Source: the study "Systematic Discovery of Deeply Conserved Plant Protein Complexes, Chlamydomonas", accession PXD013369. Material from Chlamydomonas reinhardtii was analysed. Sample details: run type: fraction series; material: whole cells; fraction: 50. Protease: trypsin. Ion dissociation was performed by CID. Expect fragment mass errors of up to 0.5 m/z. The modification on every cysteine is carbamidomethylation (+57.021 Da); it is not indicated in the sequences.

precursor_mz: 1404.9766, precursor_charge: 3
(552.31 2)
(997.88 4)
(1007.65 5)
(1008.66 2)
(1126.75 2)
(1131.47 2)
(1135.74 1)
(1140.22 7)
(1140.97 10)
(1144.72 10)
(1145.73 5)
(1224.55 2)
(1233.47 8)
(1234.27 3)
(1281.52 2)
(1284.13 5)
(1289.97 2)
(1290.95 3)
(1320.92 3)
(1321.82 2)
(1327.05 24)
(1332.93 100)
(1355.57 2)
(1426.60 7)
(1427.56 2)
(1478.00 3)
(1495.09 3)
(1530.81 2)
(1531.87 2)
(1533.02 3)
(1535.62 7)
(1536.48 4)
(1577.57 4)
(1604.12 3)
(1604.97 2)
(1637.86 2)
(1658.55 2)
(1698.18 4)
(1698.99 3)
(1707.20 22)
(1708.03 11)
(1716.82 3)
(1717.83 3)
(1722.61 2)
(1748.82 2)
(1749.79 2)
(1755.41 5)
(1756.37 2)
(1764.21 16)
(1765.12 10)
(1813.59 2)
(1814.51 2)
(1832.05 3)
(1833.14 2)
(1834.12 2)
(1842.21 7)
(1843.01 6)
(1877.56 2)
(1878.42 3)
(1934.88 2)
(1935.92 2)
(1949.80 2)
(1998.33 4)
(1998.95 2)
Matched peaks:
mz,ion
552.31,y4
1007.65,y8
1144.72,y9 +H
1707.20,y29^2+
1764.21,y30^2+ +N
1813.59,y31^2+ +V
1934.88,b19
1478.00,b28^2+
1008.66,y8 iso1
1145.73,y9 iso1
1935.92,b19 iso1
Suggested sequence: SMPGSAGVNPYAQMIEDADGLDKVEHLQDHPNEDLYEK
Probability correct: 98%
Modified residues: none; Precursor mass error: +0.7 ppm; Matched intensity: 19%; Cleavages seen: 8 of 37; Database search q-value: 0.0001; Precursor neutral mass: 4211.908 Da; Order not shown by the fragments: S1-G7, P10-D19, G20-Q28, P31-D34, L35-K38